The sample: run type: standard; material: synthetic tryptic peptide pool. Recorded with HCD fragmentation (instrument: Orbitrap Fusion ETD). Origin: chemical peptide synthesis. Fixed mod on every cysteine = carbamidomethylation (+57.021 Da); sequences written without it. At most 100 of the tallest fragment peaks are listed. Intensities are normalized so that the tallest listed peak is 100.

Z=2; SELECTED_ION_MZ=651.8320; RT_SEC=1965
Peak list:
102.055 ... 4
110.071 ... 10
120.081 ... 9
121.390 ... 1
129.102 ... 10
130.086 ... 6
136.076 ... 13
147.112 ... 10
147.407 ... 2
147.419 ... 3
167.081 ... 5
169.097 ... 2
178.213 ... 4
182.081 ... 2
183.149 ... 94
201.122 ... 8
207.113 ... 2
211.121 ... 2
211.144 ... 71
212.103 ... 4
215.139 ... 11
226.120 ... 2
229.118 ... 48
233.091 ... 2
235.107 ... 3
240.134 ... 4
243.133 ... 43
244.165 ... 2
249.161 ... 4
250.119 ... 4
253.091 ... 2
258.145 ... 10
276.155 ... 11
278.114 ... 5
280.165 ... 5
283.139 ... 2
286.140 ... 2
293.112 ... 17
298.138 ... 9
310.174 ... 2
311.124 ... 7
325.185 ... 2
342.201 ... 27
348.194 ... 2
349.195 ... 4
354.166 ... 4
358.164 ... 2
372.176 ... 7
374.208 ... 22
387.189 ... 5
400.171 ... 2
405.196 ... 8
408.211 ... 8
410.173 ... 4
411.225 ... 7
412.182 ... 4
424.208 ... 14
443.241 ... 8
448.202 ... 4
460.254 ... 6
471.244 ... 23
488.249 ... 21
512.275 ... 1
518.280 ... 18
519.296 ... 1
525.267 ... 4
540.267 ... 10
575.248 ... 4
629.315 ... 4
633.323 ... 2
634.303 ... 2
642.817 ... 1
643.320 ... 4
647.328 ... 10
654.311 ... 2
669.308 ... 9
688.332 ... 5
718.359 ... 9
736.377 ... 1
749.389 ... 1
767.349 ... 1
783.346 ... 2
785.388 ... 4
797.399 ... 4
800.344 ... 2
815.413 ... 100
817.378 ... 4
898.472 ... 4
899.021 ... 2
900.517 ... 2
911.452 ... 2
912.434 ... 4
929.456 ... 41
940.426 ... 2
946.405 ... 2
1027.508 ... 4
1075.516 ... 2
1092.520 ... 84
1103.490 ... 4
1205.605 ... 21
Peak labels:
- y1 +K, 147.11
- y2 +E, 276.16
- y3 +E, 405.20
- y4 +L, 518.28
- y5 +E, 647.33
- y6 +A, 718.36
- y7 +P, 815.41
- y7^2, 408.21
- y8 +N, 929.46
- y9 +Y, 1092.52
- y10 +L, 1205.61
- b2 +PL, 211.14
- b3 +Y, 374.21
- b4 +N, 488.25
- b7 +PAE, 785.39
- b8 +L, 898.47
- b9 +E, 1027.51
- y1-H2O, 129.10
- y1-NH3, 130.09
- y2-H2O, 258.15
- y3-H2O, 387.19
- y5-H2O, 629.32
- y7-H2O, 797.40
- y8-H2O, 911.45
- y8-NH3, 912.43
- a2, 183.15
- a4, 460.25
- parent-NH3^2, 643.32
- internal-PA, 169.10
- internal-NP, 212.10
- internal-EL-CO, 215.14
- internal-EL, 243.13
- internal-YN-CO, 250.12
- internal-YN, 278.11
- internal-NPA, 283.14
- internal-PAE, 298.14
- internal-ELE-H2O, 354.17
- internal-ELE, 372.18
- internal-PAEL, 411.23
- internal-NPAE, 412.18
- internal-PAELE, 540.27
- internal-PAELEE, 669.31
- imm. E, 102.06
- imm. Y, 136.08
Candidate peptides:
#1 PLYNPAELEEK [0.99]
Modifications: none
Elemental formula: C59H91N13O20
Mass error: -0.7 ppm
Backbone bonds with an ion: 10 of 10
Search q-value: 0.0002
Peptide ends: one end was not made by the enzyme
Order taken from the database: none